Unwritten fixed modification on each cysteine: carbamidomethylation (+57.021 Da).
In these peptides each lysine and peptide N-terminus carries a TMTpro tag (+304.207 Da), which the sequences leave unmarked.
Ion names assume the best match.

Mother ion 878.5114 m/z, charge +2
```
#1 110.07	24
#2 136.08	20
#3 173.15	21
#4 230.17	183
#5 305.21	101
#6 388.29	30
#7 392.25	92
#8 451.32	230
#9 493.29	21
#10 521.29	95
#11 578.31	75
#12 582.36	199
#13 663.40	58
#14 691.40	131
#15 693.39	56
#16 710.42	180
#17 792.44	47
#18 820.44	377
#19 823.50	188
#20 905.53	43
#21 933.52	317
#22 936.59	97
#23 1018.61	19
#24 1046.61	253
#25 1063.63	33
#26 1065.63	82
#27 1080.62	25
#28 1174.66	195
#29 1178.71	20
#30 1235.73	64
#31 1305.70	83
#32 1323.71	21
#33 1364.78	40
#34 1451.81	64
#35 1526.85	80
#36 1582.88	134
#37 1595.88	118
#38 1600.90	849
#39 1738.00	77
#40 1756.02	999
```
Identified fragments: 451.32 [y1+] | 582.36 [y2+] | 710.42 [y3+] | 823.50 [y4+] | 936.59 [y5+] | 1065.63 [y6+] | 1178.71 [y7+] | 1235.73 [y8+] | 1364.78 [y9+] | 392.25 [b1+] | 521.29 [b2+] | 578.31 [b3+] | 691.40 [b4+] | 820.44 [b5+] | 933.52 [b6+] | 1046.61 [b7+] | 1174.66 [b8+] | 1305.70 [b9+] | 693.39 [y3-NH3+] | 493.29 [a2+] | 663.40 [a4+] | 792.44 [a5+] | 905.53 [a6+] | 1018.61 [a7+] | 1756.02 [parent+] | 305.21 [whole tag]
Rank 1: SEGLEILQMK
How sure: 99%
Modified residues: only the fixed ones; Calculated mass: 1755.0098 Da; Bonds covered: 9 of 9; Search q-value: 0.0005; Taxon: Python bivittatus; Observed mass: 1755.008 Da

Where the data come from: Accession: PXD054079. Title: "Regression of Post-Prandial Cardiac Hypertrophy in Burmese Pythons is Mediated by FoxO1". Taxonomy: Python bivittatus. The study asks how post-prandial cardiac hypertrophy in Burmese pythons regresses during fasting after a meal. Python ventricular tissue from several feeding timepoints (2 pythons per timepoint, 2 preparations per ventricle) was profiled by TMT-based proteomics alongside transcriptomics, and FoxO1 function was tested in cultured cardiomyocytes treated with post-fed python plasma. Digest: trypsin. Mass spectrometer: Q Exactive HF-X. Fragment m/z values are singly charged equivalents where a charge could be assigned, and as recorded otherwise.